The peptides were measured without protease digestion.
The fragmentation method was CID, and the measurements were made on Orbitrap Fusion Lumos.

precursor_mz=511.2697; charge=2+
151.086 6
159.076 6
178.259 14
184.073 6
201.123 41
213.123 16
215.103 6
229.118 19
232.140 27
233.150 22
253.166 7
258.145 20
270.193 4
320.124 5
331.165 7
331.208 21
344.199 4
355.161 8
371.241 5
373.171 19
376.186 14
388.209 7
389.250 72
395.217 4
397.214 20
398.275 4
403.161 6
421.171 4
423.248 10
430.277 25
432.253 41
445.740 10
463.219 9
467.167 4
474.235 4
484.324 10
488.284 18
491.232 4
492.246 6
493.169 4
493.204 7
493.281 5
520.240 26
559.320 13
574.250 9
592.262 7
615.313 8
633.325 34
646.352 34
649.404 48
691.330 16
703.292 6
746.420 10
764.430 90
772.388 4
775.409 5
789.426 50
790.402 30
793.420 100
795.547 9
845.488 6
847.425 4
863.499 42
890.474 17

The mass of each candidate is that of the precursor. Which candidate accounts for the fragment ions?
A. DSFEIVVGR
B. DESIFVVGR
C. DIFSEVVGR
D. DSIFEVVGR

Candidate C: DIFSEVVGR. The b and y ion matches total 7 for A, 7 for B, 14 for C and 9 for D.

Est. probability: 0.99
Interpreted peaks: 232.140 -> y2; 331.208 -> y3; 430.277 -> y4; 559.320 -> y5; 646.352 -> y6; 793.420 -> y7; 397.214 -> y7 2+; 229.118 -> b2; 376.186 -> b3; 463.219 -> b4; 592.262 -> b5; 691.330 -> b6; 790.402 -> b7; 847.425 -> b8; 775.409 -> y7-H2O; 388.209 -> y7-H2O 2+; 574.250 -> b5-H2O; 772.388 -> b7-H2O; 201.123 -> a2
Probable second peptide in the scan: SAVDFIRTL, charge 2, m/z 511.29; its peaks: 159.076 -> b2; 233.150 -> y2; 258.145 -> b3; 373.171 -> b4; 389.250 -> y3; 520.240 -> b5; 633.325 -> b6; 649.404 -> y5; 764.430 -> y6; 789.426 -> b7; 863.499 -> y7; 890.474 -> b8